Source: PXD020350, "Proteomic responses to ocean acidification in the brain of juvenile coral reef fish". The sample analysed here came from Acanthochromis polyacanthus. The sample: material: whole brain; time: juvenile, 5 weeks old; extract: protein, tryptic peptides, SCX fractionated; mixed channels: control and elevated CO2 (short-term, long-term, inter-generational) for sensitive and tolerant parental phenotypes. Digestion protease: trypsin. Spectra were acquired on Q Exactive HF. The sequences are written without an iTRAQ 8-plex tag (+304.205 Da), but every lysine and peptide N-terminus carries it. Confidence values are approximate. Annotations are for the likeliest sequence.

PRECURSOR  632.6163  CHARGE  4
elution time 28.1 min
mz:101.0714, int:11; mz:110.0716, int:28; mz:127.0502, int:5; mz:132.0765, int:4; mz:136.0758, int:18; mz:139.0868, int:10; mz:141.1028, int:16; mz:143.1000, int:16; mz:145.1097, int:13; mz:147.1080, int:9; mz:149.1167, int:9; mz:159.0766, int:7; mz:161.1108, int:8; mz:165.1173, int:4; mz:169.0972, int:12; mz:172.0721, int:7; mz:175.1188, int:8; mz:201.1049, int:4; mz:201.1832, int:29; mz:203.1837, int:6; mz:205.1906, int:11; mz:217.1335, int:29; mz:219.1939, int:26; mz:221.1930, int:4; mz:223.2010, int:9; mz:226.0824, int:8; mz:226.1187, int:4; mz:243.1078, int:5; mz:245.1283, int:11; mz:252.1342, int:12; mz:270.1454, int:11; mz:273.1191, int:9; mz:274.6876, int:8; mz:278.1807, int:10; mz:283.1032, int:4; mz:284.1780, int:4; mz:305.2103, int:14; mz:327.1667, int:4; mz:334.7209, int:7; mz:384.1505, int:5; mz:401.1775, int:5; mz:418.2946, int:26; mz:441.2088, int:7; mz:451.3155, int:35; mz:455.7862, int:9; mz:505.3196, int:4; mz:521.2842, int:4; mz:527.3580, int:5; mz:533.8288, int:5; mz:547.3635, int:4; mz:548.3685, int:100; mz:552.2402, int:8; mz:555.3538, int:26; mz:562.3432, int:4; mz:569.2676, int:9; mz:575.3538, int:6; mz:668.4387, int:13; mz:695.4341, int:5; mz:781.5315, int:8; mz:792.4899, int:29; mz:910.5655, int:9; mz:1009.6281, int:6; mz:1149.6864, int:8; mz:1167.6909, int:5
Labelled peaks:
mz,ion
451.32,y1+
548.37,y2+
274.69,y2++
695.43,y3+
792.49,y4+
418.29,b1+
555.35,b2+
278.18,b2++
668.44,b3+
334.72,b3++
910.57,b5+
455.79,b5++
1009.63,b6+
505.32,b6++
533.83,b7++
1167.69,b8+
1149.69,b8-H2O+
575.35,b8-H2O++
527.36,a2+
141.10,internal PA-CO
159.08,internal GT
169.10,internal PA
172.07,internal GN
217.13,internal PF-CO
226.12,internal QP
243.11,internal NQ
245.13,internal PF
252.13,internal TPA-H2O
270.15,internal TPA
273.12,internal TGN
327.17,internal GTPA
401.18,internal TGNQ
441.21,internal PATGN
569.27,internal PATGNQ
101.07,immonium Q
110.07,immonium H
305.21,intact tag
Leading candidate: LHIIEVGTPATGNQPFPK - firm, 99%
Calculated mass: 2526.4420 Da; Share of listed intensity explained: 68%; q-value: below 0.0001; Observed mass: 2526.436 Da; Residues the ladder does not order: I4-E5, P9-Q14